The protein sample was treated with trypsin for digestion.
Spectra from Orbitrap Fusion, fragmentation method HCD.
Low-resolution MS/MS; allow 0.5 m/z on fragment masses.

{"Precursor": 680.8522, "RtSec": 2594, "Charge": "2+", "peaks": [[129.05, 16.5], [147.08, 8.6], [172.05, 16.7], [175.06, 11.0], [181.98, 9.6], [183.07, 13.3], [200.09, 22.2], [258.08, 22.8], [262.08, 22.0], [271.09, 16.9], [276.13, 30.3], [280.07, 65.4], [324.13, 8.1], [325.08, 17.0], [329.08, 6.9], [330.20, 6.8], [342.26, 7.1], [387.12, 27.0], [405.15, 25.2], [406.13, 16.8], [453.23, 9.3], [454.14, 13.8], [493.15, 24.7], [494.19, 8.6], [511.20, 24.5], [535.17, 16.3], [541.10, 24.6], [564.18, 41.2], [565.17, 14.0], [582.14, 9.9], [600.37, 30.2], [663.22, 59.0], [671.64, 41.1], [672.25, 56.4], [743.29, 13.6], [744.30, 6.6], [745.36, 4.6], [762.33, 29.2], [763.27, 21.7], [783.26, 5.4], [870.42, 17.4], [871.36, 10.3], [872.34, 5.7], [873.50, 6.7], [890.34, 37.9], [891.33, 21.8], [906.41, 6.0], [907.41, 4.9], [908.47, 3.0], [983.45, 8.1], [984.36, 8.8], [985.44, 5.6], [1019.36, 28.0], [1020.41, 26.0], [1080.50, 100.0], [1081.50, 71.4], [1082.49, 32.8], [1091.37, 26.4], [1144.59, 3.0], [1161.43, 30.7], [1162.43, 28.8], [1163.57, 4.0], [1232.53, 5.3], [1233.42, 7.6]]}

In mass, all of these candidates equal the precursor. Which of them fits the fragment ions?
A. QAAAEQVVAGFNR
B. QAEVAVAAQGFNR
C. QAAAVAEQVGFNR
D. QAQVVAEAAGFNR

A
Matched b and y fragment ions: 12 for A, 7 for B, 8 for C and 6 for D.

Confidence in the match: very high, 99%
Assigned peaks: 175.06 y(1), 493.15 y(4), 564.18 y(5), 663.22 y(6), 762.33 y(7), 890.34 y(8), 1019.36 y(9), 1161.43 y(11), 1232.53 y(12), 200.09 b(2), 271.09 b(3), 342.26 b(4), 873.50 y(8)-NH3, 1144.59 y(11)-NH3, 181.98 b(2)-H2O, 183.07 b(2)-NH3, 324.13 b(4)-H2O, 325.08 b(4)-NH3, 453.23 b(5)-H2O, 454.14 b(5)-NH3, 582.14 b(6)-NH3, 172.05 a(2), 671.64 p-H2O²⁺, 494.19 y(4)+i, 565.17 y(5)+i, 891.33 y(8)+i